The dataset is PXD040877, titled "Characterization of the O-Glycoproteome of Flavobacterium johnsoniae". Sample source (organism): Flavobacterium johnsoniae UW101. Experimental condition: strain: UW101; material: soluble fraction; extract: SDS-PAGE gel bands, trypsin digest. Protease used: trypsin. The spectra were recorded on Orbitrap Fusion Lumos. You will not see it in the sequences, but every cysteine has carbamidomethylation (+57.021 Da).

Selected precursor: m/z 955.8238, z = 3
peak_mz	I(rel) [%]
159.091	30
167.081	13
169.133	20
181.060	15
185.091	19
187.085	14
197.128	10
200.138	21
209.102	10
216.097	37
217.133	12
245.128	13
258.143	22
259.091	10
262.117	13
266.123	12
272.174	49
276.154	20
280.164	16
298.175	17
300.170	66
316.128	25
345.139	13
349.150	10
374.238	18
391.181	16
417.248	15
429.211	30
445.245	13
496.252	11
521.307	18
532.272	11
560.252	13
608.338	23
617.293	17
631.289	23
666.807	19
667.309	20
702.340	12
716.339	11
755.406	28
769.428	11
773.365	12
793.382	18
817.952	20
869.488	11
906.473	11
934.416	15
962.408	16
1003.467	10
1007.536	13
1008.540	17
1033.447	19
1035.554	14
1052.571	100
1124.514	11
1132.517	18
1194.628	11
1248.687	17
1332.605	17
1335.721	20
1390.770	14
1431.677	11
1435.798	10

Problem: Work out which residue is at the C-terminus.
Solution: Lysine, K.

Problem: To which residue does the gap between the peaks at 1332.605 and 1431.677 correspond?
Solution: The two peaks differ by 99.072; this matches valine (V), residue mass 99.068.

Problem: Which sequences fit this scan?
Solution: IWEMLQEHGHAVVSPVPSLFSFNIK
Reliability: 99%

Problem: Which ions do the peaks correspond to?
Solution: 159.091 [imm W] | 167.081 [int SP-H2O] | 169.133 [int PV-CO] | 185.091 [int SP] | 197.128 [int PV] | 209.102 [int HA] | 262.117 [int FN] | 266.123 [int GHA] | 272.174 [a2] | 280.164 [int PSL-H2O] | 298.175 [int PSL] | 300.170 [b2] | 316.128 [int WE] | 349.150 [int SFN] | 374.238 [y3] | 429.211 [b3] | 445.245 [int PSLF] | 521.307 [y4] | 532.272 [int PSLFS] | 560.252 [b4] | 608.338 [y5] | 631.289 [b10^2+] | 666.807 [b11^2+] | 667.309 [b11^2+ 13C] | 716.339 [b12^2+] | 755.406 [y6] | 1035.554 [y9-NH3] | 1052.571 [y9] | 1124.514 [b9] | 1248.687 [y11] | 1332.605 [b11] | 1335.721 [y12] | 1431.677 [b12]